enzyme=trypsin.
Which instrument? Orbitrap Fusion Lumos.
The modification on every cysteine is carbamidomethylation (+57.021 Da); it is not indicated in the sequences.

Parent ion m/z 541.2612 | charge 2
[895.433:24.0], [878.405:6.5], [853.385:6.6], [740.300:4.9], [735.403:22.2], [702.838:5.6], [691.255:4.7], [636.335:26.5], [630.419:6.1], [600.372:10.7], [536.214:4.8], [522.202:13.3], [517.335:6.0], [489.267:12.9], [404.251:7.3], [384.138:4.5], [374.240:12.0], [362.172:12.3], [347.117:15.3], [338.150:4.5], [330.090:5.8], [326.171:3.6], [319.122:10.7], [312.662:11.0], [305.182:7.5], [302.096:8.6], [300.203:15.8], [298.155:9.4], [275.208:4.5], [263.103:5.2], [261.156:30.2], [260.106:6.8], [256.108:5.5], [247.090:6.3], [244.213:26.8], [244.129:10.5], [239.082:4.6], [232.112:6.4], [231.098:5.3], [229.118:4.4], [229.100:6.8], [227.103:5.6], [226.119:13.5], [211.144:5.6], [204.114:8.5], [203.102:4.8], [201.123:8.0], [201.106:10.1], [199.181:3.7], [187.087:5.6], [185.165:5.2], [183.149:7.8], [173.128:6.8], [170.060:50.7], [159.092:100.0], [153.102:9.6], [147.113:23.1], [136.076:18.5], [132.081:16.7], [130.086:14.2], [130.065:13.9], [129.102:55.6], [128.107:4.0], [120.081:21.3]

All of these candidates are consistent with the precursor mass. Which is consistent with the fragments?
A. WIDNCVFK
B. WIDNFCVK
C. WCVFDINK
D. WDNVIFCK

Option C. Ion types: b and y; matched: 2 for A, 2 for B, 8 for C and 2 for D.

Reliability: confident
Ions assigned:
120.081 Imm-F
129.102 y1-H2O
130.086 y1-NH3
147.113 y1
159.092 Imm-W
201.123 int DI-CO
229.118 int DI
232.112 int CV-CO
244.129 y2-NH3
260.106 int CV
261.156 y2
263.103 int FD
319.122 a2
347.117 b2
362.172 int VFD
374.240 y3
489.267 y4
522.202 int CVFD
636.335 y5
735.403 y6
878.405 y7-NH3
895.433 y7